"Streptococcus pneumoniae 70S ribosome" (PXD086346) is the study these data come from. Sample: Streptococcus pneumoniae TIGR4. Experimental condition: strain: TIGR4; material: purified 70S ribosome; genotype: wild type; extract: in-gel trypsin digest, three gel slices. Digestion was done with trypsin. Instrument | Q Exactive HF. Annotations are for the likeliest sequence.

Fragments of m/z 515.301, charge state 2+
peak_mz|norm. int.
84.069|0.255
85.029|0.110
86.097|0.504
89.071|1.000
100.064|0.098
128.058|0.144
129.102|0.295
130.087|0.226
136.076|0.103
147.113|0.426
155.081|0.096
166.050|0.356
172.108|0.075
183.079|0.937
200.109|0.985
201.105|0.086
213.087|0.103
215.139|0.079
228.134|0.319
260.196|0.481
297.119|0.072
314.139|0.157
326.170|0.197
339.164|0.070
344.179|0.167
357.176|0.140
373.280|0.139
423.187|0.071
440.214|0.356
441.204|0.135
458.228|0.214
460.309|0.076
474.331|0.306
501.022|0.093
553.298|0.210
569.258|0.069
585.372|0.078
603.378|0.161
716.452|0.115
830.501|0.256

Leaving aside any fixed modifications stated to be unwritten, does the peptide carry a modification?
No, there is none to report.

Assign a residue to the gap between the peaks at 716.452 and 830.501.
The separation is 114.049, consistent with asparagine (N) at residue mass 114.043.

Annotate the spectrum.
86.10 [immonium L/I] | 129.10 [y1-18] | 130.09 [y1-17] | 147.11 [y1] | 172.11 [a2] | 183.08 [b2-17] | 260.20 [y2] | 297.12 [b3-17] | 326.17 [internal LET-18] | 339.16 [internal NLE-18] | 344.18 [internal LET] | 357.18 [internal NLE] | 373.28 [y3] | 458.23 [internal NLET] | 474.33 [y4] | 585.37 [y5-18] | 603.38 [y5] | 716.45 [y6] | 830.50 [y7]

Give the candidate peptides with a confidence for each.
{"AQNLETILK": 0.99}

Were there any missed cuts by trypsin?
Zero missed sites.

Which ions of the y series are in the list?
y1, y2, y3, y4, y5, y6 and y7.

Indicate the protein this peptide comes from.
Capsular polysaccharide biosynthesis protein Cps4F (cps4F, A0A0H2UNL7), residues 232 to 240.

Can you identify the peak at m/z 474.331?
Peak at m/z 474.331, assigned y4: the last 4 residues (TILK), charge 1+.